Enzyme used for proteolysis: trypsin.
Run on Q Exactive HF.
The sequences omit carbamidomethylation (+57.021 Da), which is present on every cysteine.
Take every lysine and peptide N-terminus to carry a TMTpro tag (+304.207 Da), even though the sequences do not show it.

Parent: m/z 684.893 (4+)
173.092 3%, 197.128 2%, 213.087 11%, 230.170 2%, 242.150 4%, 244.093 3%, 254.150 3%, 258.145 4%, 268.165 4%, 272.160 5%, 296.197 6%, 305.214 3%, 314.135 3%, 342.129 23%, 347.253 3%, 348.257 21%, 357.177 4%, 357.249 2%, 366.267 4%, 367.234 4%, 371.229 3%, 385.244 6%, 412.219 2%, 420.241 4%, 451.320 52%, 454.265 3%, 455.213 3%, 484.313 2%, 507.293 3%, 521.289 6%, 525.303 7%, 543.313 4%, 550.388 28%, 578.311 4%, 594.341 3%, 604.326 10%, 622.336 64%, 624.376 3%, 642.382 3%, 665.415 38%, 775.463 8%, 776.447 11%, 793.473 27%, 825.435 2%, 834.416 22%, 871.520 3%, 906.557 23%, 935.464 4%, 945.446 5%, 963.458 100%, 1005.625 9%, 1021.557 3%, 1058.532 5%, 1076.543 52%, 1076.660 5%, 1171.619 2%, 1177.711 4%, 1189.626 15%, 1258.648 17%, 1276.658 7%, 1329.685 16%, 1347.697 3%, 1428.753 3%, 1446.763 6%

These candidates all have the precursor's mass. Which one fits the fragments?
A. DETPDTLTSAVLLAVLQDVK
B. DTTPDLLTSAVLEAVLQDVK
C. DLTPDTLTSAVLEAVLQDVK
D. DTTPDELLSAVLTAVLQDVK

Selected: D, DTTPDELLSAVLTAVLQDVK.

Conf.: firm
Identified fragments: {"int. TA": 173.092, "int. PD": 213.087, "int. LQ": 242.150, "int. QD": 244.093, "int. LSA-H2O": 254.150, "int. SAV": 258.145, "int. LSA": 272.160, "whole tag": 305.214, "int. TPD": 314.135, "int. PDE": 342.129, "int. LQD": 357.177, "int. LSAV": 371.229, "int. LLSA": 385.244, "b1": 420.241, "y1": 451.320, "int. PDEL": 455.213, "b2": 521.289, "y2": 550.388, "a3": 594.341, "b3-H2O": 604.326, "b3": 622.336, "y3": 665.415, "y4-H2O": 775.463, "y4-NH3": 776.447, "y4": 793.473, "b5": 834.416, "y5": 906.557, "a6": 935.464, "b6-H2O": 945.446, "b6": 963.458, "y6": 1005.625, "b7-H2O": 1058.532, "b7": 1076.543, "y7": 1076.660, "b8-H2O": 1171.619, "y8": 1177.711, "b8": 1189.626, "b9-H2O": 1258.648, "b9": 1276.658, "b10-H2O": 1329.685, "b10": 1347.697, "b11-H2O": 1428.753, "b11": 1446.763}